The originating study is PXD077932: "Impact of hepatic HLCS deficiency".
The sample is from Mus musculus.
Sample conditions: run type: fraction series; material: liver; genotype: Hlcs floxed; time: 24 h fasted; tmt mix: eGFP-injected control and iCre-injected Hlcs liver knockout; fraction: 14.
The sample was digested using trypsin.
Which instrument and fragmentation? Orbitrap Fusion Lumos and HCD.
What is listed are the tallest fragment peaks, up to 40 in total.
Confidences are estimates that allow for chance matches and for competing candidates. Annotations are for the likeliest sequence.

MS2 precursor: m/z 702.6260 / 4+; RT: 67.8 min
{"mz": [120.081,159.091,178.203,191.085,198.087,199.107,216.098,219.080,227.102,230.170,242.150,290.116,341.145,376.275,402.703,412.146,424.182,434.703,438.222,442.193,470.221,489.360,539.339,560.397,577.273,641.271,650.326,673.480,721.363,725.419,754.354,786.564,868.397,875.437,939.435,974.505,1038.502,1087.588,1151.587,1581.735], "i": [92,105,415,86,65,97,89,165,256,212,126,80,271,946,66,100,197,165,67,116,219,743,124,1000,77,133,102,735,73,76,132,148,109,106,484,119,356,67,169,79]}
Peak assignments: y3 = 560.40, y1 = 376.28, y2 = 489.36, y4 = 673.48, b9 = 939.44, b10 = 1038.50, int. PEN = 341.15, int. PE = 227.10, b9++ = 470.22, tag ion = 230.17, b11 = 1151.59, b8++ = 434.70, b2 = 219.08, y5 = 786.56, b6 = 641.27, b7 = 754.35, int. LQ = 242.15, b10-CH4SO = 974.51, int. PENT = 442.19, b8 = 868.40, b9-CH4SO = 875.44, int. PE-CO = 199.11, int. NT = 216.10, a2 = 191.09, b3 = 290.12, b6-CH4SO = 577.27, b11-CH4SO = 1087.59, int. NT-H2O = 198.09
Best hit: M[Oxidation]AAVDHINAVLQEGDPENTLLALK[TMT6plex] - 99%
Modified residues: oxidation on M1 and a TMT 6/10/11-plex tag on K24; Elemental formula: C119[13C]4H204N31[15N]O40S; Calculated mass: 2806.4738 Da; Explained intensity: 83%; Bond coverage: 13 of 23; Protein match: Ras GTPase-activating-like protein IQGAP2 (Iqgap2, Q3UQ44); Protein positions: 304-327; Species: Mus musculus; Precursor neutral mass: 2806.475 Da; Residues whose order the peaks leave open: M1-A2, V4-H6, Q12-T19